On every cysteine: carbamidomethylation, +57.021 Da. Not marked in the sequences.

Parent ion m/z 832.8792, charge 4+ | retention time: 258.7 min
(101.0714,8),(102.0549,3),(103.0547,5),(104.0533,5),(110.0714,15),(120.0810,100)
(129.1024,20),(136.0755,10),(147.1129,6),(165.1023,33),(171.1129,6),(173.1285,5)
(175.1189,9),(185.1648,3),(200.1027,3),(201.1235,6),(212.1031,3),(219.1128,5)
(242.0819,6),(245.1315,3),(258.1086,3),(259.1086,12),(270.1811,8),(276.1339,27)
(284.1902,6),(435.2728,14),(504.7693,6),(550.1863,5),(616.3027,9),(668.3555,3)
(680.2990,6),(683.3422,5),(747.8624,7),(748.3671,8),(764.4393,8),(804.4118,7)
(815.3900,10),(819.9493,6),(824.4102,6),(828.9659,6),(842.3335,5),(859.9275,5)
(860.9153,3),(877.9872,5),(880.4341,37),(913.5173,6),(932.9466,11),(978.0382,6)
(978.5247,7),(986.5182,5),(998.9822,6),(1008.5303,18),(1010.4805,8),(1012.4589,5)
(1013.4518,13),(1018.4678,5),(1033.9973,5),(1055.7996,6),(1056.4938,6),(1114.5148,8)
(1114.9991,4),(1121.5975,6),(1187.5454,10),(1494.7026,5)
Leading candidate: FQQDDAHIFCAMEQIEDEIKGCLDFLR
Confidence in the match: 99%
Mods: only the fixed ones
Chemical formula: C144H218N38O47S3
Cleavages seen: 13 of 26
Neutral mass: 3327.488 Da
Residues whose order the peaks leave open: F1-Q2, Q3-H7, F9-C10, A11-M12, E13-Q14, D17-E18, G21-D24, F25-L26
Fragment annotation: 101.0714 = immonium Q | 102.0549 = immonium E | 104.0533 = immonium M | 110.0714 = immonium H | 120.0810 = immonium F | 175.1189 = y1 | 258.1086 = internal EQ | 259.1086 = b2-NH3 | 276.1339 = b2 | 435.2728 = y3 | 504.7693 = y8++ | 683.3422 = y11++ | 747.8624 = y12++ | 748.3671 = y12++ iso1 | 804.4118 = y13++ | 842.3335 = b7 | 859.9275 = y14-NH3++ | 880.4341 = y7 | 932.9466 = y15++ | 1008.5303 = y8 | 1018.4678 = y25+++ | 1033.9973 = y17++ | 1121.5975 = y9 | 1187.5454 = y19++ | 1494.7026 = y12

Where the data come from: Derived from Homo sapiens. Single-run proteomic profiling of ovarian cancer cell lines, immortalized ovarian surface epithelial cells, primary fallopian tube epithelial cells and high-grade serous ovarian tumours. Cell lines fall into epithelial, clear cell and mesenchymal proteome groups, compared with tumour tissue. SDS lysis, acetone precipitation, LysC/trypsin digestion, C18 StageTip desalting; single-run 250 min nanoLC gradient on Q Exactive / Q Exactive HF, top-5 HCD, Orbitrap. The sample: material: cell line; strain: PEO1. Proteins were proteolysed with trypsin. MS2 fragmentation method: HCD.